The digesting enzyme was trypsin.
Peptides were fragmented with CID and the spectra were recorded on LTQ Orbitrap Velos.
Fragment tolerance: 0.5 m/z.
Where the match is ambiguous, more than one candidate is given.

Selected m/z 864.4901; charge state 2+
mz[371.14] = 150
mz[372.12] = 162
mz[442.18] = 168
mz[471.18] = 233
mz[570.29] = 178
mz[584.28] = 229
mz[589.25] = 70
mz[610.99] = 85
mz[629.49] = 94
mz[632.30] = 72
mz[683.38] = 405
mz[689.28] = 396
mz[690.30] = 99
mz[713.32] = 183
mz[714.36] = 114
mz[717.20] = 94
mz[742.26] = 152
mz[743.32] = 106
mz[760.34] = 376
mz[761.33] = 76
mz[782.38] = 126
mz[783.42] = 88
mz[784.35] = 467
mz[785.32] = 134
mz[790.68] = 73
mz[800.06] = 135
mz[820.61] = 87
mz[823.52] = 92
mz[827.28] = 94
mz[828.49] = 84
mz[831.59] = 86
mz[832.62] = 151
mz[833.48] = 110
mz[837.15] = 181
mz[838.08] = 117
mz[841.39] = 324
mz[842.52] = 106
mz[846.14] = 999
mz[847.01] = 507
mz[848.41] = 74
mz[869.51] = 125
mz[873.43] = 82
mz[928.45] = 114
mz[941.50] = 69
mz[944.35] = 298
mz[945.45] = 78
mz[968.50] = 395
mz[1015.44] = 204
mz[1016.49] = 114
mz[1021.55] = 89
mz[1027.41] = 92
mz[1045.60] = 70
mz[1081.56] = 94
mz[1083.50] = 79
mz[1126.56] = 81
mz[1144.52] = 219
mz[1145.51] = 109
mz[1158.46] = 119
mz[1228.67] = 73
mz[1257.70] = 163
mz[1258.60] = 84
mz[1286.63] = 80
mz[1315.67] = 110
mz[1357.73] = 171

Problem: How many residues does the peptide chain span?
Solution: Length: 16 residues.

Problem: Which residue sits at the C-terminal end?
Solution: R (arginine).

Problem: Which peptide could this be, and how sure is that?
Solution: EGLLSM(ox)LVSVLQAPVR
Probability: 99%

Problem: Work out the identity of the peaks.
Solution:
683.38,y6+
968.50,y9+
760.34,b7+
841.39,b8-H2O+
570.29,y5+
1357.73,b13+
442.18,y4+
742.26,b7-H2O+
371.14,y3+
800.06,y15++
782.38,y7+
869.51,y8+
1158.46,b11+
928.45,b9-H2O+
1315.67,y12+
842.52,b8-H2O+ iso1
1081.56,y10+
1027.41,b10-H2O+
1286.63,b12+
761.33,b7+ iso1
1228.67,y11+
1045.60,b10+

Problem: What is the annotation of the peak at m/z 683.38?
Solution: For m/z 683.38, the assignment is y6+: the last 6 residues (LQAPVR), charge 1+.

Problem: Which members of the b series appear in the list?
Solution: b7, b10, b11, b12 and b13.